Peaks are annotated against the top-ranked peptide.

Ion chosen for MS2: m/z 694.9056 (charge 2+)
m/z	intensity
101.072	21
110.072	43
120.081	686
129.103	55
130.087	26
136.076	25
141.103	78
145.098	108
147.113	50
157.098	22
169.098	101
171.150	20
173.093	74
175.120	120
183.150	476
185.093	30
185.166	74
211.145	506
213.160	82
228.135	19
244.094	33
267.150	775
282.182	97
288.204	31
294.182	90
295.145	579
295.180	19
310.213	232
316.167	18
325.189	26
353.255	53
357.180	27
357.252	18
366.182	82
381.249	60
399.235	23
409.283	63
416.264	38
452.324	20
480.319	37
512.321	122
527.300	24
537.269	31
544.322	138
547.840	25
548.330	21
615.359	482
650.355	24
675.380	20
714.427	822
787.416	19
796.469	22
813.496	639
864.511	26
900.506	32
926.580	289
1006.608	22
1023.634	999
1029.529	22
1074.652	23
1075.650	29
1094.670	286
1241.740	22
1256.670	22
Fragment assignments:
101.072 imm. Q
120.081 imm. F
141.103 int(AP-CO)
169.098 int(AP)
175.120 y1
183.150 int(PL-CO)
185.166 int(LV-CO)
211.145 int(PL)
213.160 int(LV)
267.150 a2
282.182 int(APL)
288.204 y2
295.145 b2
310.213 int(PLV)
316.167 int(FAP)
366.182 b3
381.249 int(APLV)
399.235 y3-NH3
409.283 int(PLVV)
416.264 y3
480.319 int(PLVVA)
512.321 y9++
527.300 y4-NH3
544.322 y4
547.840 y10++
615.359 y5
714.427 y6
796.469 y7-NH3
813.496 y7
926.580 y8
1006.608 y9-NH3
1023.634 y9
1094.670 y10
1241.740 y11
First choice: FFAPLVVAQQLR
Match confidence: 0.99
Chemical formula: C67H105N17O15; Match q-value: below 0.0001

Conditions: Species of origin: Fusarium graminearum. Proteins were digested with trypsin. Mass spectrometer: Q Exactive.